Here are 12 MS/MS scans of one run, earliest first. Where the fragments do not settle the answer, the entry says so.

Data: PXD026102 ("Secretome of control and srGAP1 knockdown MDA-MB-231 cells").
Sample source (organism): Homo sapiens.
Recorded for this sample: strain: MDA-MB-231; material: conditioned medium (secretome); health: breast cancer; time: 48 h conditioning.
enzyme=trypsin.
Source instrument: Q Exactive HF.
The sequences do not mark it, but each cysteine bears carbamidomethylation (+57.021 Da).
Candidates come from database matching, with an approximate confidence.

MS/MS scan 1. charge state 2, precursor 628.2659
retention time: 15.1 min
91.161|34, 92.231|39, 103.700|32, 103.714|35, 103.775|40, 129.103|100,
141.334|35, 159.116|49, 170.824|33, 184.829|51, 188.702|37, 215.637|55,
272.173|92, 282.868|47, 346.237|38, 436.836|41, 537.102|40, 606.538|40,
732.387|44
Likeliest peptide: KEEDASSCSDK - 60%
Assignments:
y1-H2O+	129.103

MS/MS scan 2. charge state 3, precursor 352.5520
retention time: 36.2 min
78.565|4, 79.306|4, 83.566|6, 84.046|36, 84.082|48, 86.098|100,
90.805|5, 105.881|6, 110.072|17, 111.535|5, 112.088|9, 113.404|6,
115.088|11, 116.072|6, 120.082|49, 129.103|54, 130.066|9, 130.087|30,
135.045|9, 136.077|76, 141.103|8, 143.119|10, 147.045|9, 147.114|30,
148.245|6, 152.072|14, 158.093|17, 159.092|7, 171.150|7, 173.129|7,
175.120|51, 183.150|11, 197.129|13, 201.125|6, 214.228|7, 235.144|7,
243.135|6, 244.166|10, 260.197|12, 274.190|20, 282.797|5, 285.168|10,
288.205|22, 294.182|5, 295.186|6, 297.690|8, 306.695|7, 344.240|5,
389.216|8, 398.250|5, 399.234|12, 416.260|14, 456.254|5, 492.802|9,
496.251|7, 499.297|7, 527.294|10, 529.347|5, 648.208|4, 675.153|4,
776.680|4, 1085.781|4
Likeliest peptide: AGRLELQLR - 99%
Mods: none | Share of listed intensity explained: 34% | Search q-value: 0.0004 | Protein's organism: Homo sapiens
Assignments:
y1+	175.120
y2+	288.205
y3+	416.260
y4+	529.347
y8++	492.802
b3+	285.168
b4+	398.250
b5+	527.294
y1-NH3+	158.093
y3-NH3+	399.234
a5+	499.297
GRLE internal	456.254
imm E-H2O	84.046
imm L/I	86.098
imm R-NH3	112.088

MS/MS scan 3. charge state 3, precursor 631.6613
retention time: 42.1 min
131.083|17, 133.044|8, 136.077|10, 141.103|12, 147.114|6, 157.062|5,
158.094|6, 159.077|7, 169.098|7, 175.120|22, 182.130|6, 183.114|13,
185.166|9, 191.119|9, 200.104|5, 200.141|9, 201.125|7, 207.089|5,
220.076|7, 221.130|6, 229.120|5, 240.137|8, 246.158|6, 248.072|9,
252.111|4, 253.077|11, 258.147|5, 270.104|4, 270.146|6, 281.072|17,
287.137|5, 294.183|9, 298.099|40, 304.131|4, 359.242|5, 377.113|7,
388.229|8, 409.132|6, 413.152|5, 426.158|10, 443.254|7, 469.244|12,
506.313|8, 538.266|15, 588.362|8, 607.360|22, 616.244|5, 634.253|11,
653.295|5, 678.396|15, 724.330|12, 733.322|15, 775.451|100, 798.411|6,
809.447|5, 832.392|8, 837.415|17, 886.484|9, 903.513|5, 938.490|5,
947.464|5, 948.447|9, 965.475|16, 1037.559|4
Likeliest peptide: SCEKEVVSAQPATFLAR - 99%
Mods: only the fixed ones | Share of listed intensity explained: 54% | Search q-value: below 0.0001 | Protein's organism: Homo sapiens
Assignments:
y1+	175.120
y2+	246.158
y3+	359.242
y4+	506.313
y5+	607.360
y6+	678.396
y7+	775.451
y7++	388.229
y8+	903.513
b2+	248.072
b3+	377.113
b5+	634.253
b6+	733.322
b7+	832.392
y1-NH3+	158.094
y8-NH3+	886.484
y8-H2O++	443.254
b5-H2O+	616.244
a2+	220.076
SA-CO internal	131.083
PA-CO internal	141.103
SA internal	159.077
PA internal	169.098
AQ internal	200.104
EV-CO internal	201.125
EV internal	229.120
EK-H2O internal	240.137
EK internal	258.147
PAT internal	270.146
SAQ internal	287.137
imm C(cam)	133.044

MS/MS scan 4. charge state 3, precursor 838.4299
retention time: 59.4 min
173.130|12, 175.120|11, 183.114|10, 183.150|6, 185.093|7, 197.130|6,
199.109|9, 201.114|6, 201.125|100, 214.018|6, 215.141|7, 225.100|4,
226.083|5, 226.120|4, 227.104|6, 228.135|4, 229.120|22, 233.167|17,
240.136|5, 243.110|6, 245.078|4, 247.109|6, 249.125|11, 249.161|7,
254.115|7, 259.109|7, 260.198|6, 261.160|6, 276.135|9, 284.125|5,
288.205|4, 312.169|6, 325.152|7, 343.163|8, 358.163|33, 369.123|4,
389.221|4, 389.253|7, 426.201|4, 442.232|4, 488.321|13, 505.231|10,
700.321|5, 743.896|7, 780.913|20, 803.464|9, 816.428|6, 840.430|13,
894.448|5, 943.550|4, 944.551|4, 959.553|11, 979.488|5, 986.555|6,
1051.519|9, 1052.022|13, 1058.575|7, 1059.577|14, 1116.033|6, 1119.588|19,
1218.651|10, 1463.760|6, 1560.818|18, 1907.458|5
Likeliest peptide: DIEFIYTAPSSAVCGVSLDVGGKK - 99%
Mods: only the fixed ones | Share of listed intensity explained: 52% | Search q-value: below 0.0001 | Protein's organism: Homo sapiens
Assignments:
y4+	389.253
y5+	488.321
y8+	803.464
y10+	959.553
y11+	1119.588
y12+	1218.651
y15+	1463.760
y16+	1560.818
y16++	780.913
y17++	816.428
b2+	229.120
b3+	358.163
b4+	505.231
a2+	201.125
PS internal	185.093
FI-CO internal	233.167
FI internal	261.160
APSS internal	343.163
PSSAV internal	442.232

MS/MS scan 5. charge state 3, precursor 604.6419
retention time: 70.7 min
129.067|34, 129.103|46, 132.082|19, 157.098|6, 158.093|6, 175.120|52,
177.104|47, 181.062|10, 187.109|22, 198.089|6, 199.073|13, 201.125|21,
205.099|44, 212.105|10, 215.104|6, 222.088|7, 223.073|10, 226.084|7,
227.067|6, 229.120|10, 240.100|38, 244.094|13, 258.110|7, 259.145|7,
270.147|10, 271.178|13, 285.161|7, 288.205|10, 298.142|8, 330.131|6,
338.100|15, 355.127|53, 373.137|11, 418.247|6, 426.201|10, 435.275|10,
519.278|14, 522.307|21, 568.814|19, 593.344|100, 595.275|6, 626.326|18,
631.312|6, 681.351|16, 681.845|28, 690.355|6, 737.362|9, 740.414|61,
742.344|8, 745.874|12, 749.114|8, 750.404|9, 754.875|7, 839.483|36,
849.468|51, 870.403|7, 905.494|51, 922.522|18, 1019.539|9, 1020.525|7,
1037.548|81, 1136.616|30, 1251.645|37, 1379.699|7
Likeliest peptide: LQEQQERLPEQEER - 40%
Assignments:
y1+	175.120
b10+	1251.645
b10++	626.326
b11+	1379.699
b11++	690.355
b12++	754.875
y1-NH3+	158.093
b11-H2O++	681.351
b11-NH3++	681.845
b12-H2O++	745.874

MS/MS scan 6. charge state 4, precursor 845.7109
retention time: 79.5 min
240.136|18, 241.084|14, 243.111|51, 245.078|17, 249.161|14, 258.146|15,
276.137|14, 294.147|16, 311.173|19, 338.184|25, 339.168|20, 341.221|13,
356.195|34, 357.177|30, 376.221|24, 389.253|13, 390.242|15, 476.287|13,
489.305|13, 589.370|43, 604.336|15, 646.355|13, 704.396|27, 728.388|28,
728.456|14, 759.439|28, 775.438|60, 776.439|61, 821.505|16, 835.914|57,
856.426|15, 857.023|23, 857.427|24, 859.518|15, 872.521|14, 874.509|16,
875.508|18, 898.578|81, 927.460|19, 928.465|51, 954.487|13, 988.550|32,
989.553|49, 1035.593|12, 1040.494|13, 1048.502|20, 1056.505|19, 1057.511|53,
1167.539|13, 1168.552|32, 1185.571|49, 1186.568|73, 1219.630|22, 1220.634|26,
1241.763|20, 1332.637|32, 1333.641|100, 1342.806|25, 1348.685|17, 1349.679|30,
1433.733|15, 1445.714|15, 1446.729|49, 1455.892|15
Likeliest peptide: EKYAVDDVQYVDEIASVLTSQKPSVLLTLR - 90%
Mods: none | Share of listed intensity explained: 15% | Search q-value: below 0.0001 | Protein's organism: Homo sapiens
Assignments:
y3+	389.253
y8+	898.578
y11+	1241.763
y12+	1342.806
y13+	1455.892
y13++	728.456
y15++	821.505
y16++	857.023
y19++	1035.593
b2+	258.146
b9+	1048.502
b2-H2O+	240.136
Likely co-fragmented peptide: IIYLNQLLQEDSLNVADLTSLR, 3+, precursor 844.47. Ions: b3+ 390.242, y4+ 476.287, y5+ 589.370, y6+ 704.396, y7+ 775.438, y8+ 874.509, y9+ 988.550

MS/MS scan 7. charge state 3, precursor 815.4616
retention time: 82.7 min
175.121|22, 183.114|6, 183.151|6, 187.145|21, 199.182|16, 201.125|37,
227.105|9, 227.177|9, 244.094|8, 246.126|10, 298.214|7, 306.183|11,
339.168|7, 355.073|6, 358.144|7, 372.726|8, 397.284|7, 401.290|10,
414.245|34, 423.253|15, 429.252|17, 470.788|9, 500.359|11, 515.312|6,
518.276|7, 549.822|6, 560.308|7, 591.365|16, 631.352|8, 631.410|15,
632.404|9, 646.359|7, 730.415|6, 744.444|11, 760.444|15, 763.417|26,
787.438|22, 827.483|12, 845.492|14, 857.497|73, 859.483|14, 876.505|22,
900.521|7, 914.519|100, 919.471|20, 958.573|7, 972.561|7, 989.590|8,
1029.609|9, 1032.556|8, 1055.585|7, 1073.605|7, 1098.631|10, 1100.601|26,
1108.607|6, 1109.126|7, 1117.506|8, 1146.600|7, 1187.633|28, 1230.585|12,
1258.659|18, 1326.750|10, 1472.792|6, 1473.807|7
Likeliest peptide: DLPPSVHLLTLASWGPEMVLLR - 99%
Mods: none | Share of listed intensity explained: 48% | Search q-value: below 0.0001 | Protein's organism: Homo sapiens
Assignments:
y1+	175.121
y3+	401.290
y4+	500.359
y6+	760.444
y7+	857.497
y7++	429.252
y8+	914.519
y9+	1100.601
y10+	1187.633
y11+	1258.659
y13+	1472.792
b9+	972.561
b10+	1073.605
b13-H2O+	1326.750
a2+	201.125
LL-CO internal	199.182
PE internal	227.105
LL internal	227.177
PEM internal	358.144
PPSVH internal	518.276
y13+ isotope	1473.807

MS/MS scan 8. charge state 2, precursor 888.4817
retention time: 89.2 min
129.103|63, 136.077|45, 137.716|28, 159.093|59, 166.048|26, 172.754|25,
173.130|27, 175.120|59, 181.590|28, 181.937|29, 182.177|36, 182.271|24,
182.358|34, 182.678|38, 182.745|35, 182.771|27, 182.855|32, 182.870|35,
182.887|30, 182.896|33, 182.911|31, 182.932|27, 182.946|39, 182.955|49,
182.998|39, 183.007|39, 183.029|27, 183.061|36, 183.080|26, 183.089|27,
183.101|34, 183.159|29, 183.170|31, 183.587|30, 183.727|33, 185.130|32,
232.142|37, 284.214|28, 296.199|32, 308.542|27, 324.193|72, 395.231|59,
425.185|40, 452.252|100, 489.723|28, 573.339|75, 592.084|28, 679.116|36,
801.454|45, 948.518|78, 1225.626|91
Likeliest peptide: [Gln->pyro-Glu]-QIVAGVNYFLDVELGR - 99%
Mods: cyclisation to pyroglutamate on the N-terminus | Share of listed intensity explained: 36% | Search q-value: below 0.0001 | Protein's organism: Homo sapiens
Assignments:
y1+	175.120
y2+	232.142
y5+	573.339
y7+	801.454
y8+	948.518
y10+	1225.626
b3+	324.193
b4+	395.231
b5+	452.252
a3+	296.199
NYF internal	425.185
imm Y	136.077

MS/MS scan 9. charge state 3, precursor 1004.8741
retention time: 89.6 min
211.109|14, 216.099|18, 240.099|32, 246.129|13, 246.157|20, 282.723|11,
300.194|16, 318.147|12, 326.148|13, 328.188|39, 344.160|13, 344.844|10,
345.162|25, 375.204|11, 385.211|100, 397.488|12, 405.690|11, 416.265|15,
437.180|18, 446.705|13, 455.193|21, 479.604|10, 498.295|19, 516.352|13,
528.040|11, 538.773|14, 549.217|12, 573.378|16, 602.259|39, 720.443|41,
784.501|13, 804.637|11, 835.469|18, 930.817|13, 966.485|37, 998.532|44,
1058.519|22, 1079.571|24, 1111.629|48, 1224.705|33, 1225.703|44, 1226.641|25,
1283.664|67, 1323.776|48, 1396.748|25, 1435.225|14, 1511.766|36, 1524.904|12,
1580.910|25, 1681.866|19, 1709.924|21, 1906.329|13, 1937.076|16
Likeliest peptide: QQSQFLCLAVQEGSLVLLYDFGAGLKK - 90%
Mods: only the fixed ones | Share of listed intensity explained: 42% | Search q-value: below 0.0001 | Protein's organism: Homo sapiens
Assignments:
y5+	516.352
y6+	573.378
y7+	720.443
y8+	835.469
y9+	998.532
y10+	1111.629
y11+	1224.705
y12+	1323.776
y15+	1580.910
y18+	1937.076
b3+	344.160
b2-NH3+	240.099
b3-H2O+	326.148
b4-NH3+	455.193
b5-NH3+	602.259
b9-H2O+	1058.519
SLV internal	300.194
CLA internal	345.162
y11+ isotope	1225.703

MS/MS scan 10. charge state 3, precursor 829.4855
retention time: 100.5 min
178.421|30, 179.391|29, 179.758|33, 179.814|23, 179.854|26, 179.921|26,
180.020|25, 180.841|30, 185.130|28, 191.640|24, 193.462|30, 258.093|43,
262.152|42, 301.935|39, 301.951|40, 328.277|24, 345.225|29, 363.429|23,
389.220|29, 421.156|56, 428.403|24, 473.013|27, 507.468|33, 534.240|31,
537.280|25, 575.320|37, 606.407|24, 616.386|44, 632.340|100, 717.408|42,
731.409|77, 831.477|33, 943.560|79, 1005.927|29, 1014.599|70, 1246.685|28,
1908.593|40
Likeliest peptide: FIQKVPIPCYLIALVVGALESR - 90%
Mods: only the fixed ones | Share of listed intensity explained: 43% | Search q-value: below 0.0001 | Protein's organism: Homo sapiens
Assignments:
y2+	262.152
y5+	575.320
y6+	632.340
y7+	731.409
y9+	943.560
y10+	1014.599
b3+	389.220
b5+	616.386
b10+	1246.685
PCY internal	421.156
IPCY internal	534.240

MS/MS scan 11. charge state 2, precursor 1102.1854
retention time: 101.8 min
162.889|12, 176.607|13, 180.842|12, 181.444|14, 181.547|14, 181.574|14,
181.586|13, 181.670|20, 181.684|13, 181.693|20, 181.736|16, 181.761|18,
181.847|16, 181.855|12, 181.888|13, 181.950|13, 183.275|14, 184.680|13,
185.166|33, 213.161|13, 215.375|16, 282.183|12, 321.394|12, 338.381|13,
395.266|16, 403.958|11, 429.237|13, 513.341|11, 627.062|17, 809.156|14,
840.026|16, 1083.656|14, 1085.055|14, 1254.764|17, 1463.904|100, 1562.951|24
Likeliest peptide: IVLSLDVPIGLLQILLEQAR - 60%
Assignments:
y9+	1083.656
y13+	1463.904
y14+	1562.951
b2+	213.161
b4-H2O+	395.266
a2+	185.166
LSLD internal	429.237

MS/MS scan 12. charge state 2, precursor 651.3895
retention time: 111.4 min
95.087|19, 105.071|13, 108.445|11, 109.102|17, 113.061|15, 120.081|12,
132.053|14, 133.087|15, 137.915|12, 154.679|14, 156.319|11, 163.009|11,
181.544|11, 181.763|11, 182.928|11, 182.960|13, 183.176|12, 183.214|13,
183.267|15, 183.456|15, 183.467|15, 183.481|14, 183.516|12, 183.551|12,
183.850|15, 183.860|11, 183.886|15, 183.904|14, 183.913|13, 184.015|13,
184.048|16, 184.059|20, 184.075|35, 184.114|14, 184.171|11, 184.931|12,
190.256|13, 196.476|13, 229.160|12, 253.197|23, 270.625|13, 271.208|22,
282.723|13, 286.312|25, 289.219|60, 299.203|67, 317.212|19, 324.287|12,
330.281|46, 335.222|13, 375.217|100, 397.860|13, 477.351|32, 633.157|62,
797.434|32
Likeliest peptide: ARKVFIPDDLK - 60%
Assignments:
y3+	375.217
imm F	120.081